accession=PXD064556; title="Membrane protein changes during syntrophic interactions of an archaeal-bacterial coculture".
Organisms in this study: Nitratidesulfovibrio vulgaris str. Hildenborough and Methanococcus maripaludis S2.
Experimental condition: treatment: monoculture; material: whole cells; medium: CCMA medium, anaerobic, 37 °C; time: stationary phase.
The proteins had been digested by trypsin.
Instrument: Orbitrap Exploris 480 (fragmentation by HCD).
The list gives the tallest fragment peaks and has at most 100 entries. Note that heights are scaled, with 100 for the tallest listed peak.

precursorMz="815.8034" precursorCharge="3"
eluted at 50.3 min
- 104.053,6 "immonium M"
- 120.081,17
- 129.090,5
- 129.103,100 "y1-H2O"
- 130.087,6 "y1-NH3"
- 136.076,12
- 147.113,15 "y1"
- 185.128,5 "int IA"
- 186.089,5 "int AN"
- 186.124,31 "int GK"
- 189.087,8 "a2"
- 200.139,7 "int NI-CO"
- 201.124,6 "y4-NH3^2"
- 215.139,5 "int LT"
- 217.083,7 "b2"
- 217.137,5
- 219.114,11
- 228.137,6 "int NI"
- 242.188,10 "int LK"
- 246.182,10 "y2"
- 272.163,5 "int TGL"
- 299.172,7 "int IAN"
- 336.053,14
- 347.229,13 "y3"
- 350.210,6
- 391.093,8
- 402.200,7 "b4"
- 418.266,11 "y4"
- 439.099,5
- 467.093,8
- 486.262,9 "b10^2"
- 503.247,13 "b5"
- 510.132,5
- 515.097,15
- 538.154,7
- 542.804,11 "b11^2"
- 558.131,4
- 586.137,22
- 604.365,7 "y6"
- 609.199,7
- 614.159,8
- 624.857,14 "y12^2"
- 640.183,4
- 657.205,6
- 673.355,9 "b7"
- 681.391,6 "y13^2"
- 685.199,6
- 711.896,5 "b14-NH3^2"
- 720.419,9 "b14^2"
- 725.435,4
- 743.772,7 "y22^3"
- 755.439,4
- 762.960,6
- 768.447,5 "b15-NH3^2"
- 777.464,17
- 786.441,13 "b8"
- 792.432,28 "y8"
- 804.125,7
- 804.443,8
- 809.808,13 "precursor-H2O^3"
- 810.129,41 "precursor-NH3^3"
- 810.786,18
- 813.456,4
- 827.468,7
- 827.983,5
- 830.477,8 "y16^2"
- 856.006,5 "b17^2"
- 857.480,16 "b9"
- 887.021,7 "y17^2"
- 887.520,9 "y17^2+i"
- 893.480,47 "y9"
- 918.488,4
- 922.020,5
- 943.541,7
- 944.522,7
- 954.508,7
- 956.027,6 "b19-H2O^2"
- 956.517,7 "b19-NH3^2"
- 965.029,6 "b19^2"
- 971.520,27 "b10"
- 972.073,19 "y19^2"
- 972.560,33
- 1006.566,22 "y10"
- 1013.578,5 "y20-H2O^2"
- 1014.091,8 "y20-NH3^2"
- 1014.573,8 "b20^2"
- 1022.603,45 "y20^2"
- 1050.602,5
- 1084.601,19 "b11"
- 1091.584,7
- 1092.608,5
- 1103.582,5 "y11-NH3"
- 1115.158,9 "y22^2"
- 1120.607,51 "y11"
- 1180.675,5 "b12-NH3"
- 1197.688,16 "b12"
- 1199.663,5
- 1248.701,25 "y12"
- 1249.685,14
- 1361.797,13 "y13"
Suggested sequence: DTGKTGLIANILKNLTGMSVATVK (confidence 0.99)
Molecular formula: C106H189N29O34S | Calculated monoisotopic mass: 2444.3672 Da | Precursor error: +8.6 ppm | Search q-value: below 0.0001 | Protein's organism: Methanococcus maripaludis | Precursor neutral mass: 2444.388 Da | Stretches of unproven order: D1-T2, G3-K4, G6-L7